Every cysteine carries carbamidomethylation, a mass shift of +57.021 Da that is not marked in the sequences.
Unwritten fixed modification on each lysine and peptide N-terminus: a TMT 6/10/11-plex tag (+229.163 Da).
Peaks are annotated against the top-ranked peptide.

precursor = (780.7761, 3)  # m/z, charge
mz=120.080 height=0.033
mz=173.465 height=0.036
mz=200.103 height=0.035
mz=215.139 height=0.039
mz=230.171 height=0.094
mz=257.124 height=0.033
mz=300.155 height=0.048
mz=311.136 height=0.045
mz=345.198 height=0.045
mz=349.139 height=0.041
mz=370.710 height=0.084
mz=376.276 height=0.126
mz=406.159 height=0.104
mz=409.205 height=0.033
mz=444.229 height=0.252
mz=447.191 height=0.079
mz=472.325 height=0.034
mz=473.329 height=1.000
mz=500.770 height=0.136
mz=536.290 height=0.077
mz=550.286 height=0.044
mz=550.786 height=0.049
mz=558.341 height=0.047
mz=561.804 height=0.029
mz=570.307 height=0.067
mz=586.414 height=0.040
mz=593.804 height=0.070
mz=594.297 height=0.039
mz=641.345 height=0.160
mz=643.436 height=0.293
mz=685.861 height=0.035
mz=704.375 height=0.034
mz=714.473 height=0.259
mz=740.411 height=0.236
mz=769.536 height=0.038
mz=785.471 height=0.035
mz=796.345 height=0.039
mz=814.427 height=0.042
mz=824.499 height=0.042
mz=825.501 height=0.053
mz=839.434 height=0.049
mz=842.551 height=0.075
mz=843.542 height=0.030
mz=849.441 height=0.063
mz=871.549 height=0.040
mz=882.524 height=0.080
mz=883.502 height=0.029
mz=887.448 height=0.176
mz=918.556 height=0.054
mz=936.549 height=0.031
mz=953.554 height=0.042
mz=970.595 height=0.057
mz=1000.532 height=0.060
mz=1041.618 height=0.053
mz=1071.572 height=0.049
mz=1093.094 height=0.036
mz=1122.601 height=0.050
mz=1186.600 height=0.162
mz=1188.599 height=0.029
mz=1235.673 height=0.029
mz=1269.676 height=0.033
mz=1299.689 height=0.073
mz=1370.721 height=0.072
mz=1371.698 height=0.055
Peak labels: y1 376.276, y2 473.329, y3 586.414, y4 643.436, y5 714.473, y7 970.595, y8 1041.618, b1 345.198, b4 570.307, b5 641.345, b6 740.411, b7 887.448, b8 1000.532, b9 1071.572, b10 1186.600, b11 1299.689, b12 1370.721, y6-NH3 825.501, y7-NH3 953.554, b10-CH4SO 1122.601, internal AQ 200.103, internal QQ 257.124, internal LAD 300.155, internal M[Oxidation]LAD 447.191, cleaved tag 230.171
Peptide: DPGAAVM[Oxidation]LADLAQQAGLPK
Conf.: 0.99
Monoisotopic mass: 2339.2925 Da
Explained intensity: 62%
Bonds covered: 15 of 18
Protein's organism: Chlamydomonas reinhardtii

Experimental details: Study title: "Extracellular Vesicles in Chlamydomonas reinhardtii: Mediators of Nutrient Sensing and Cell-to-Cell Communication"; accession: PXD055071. The sample analysed here came from Chlamydomonas reinhardtii. The sample: material: extracellular vesicles from culture medium. Protein digestion was performed with trypsin. How were the spectra acquired? On Orbitrap Fusion, using HCD.